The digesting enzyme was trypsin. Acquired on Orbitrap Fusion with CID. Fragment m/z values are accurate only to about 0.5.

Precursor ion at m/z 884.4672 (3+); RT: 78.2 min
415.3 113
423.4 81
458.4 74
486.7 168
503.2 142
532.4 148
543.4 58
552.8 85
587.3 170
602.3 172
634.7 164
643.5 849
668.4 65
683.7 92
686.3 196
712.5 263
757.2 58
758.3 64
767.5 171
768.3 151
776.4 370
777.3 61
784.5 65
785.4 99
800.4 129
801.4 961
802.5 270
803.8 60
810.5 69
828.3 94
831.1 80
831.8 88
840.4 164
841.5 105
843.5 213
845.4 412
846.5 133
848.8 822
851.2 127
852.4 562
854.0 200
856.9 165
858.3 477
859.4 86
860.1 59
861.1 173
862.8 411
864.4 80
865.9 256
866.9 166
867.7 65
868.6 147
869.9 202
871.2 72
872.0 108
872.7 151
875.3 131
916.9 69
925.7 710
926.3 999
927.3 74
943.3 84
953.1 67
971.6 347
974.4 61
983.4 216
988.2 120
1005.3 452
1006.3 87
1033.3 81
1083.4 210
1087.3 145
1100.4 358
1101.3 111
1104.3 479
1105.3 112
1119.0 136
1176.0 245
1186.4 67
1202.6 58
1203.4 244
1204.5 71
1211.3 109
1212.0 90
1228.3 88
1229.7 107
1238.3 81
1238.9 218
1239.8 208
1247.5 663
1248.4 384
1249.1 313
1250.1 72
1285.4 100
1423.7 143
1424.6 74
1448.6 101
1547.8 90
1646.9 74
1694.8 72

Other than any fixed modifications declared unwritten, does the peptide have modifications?
Yes. Modification list: a TMT 6/10/11-plex tag on the N-terminus, carbamidomethylation on C15 and a TMT 6/10/11-plex tag on K19.

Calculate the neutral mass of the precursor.
2650.380 Da; that is (m/z − 1.00728) times 3.

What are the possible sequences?
#1 (tmt)-ANATVDGLEQGYVVC(cam)PSEK(tmt)R [99%]

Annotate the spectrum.
415.3 (b2) | 423.4 (y5++) | 503.2 (y6++) | 532.4 (y2) | 552.8 (y7++) | 587.3 (b4) | 602.3 (y8++) | 643.5 (b11++) | 668.4 (b5-H2O) | 683.7 (y9++) | 686.3 (b5) | 712.5 (y10++) | 776.4 (y11++) | 801.4 (b6) | 802.5 (b6 isotope) | 828.3 (y5-NH3) | 845.4 (y5) | 846.5 (y5 isotope) | 858.3 (b7) | 859.4 (b7 isotope) | 916.9 (y14-H2O++) | 926.3 (y14++) | 971.6 (b8) | 974.4 (y15-H2O++) | 983.4 (y15++) | 1005.3 (y6) | 1006.3 (y6 isotope) | 1033.3 (y16++) | 1083.4 (y17++ or b9-NH3) | 1100.4 (b9) | 1101.3 (b9 isotope) | 1104.3 (y7) | 1105.3 (y7 isotope) | 1119.0 (y18++) | 1176.0 (y19++) | 1186.4 (y8-NH3) | 1203.4 (y8) | 1204.5 (y8 isotope) | 1228.3 (b10) | 1238.9 (b19++) | 1285.4 (b11) | 1423.7 (y10) | 1424.6 (y10 isotope) | 1448.6 (b12) | 1646.9 (b14)

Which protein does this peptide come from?
ATP-dependent RNA helicase DDX18 (DDX18, Q9NVP1), residues 393 to 412.

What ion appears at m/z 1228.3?
The peak at m/z 1228.3 is the ion b10, which here means the first 10 residues (ANATVDGLEQ), charge 1+.

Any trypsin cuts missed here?
1 missed: after K19.

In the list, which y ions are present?
y2, y5, y6, y7, y8, y9, y10, y11, y14, y15, y16, y18 and y19.